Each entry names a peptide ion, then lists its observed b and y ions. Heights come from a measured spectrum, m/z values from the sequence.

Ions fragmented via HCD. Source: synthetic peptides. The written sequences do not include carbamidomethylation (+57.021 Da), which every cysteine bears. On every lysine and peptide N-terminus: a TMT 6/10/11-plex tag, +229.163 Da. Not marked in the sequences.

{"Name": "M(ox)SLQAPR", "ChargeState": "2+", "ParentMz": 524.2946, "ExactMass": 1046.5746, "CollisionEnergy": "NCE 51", "peaks": [[175.12, 74, "y1"], [272.17, 72, "y2"], [343.21, 30, "y3"], [377.21, 9, "b1"], [464.24, 24, "b2"], [471.27, 15, "y4"], [577.32, 11, "b3"], [584.35, 100, "y5"], [671.38, 48, "y6"], [705.38, 7, "b4"]]}

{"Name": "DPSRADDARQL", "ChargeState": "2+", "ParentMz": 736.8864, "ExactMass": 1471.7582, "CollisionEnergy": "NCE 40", "peaks": [[132.10, 2, "y1"], [260.16, 4, "y2"], [345.20, 67, "b1"], [416.26, 3, "y3"], [436.23, 10, "b6++"], [487.30, 100, "y4"], [493.74, 10, "b7++"], [564.79, 81, "y10++"], [602.33, 23, "y5"], [607.31, 11, "b9++"], [788.39, 9, "y7"], [871.45, 12, "b6"], [986.47, 18, "b7"]]}

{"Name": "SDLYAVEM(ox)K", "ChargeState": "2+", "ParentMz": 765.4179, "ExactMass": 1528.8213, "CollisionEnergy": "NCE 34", "peaks": [[317.20, 12, "b1"], [376.28, 25, "y1"], [432.23, 100, "b2"], [523.31, 6, "y2"], [545.31, 38, "b3"], [652.35, 12, "y3"], [708.38, 44, "b4"], [779.41, 44, "b5"], [822.46, 6, "y5"], [878.48, 31, "b6"], [1007.52, 25, "b7"], [1098.61, 6, "y7"]]}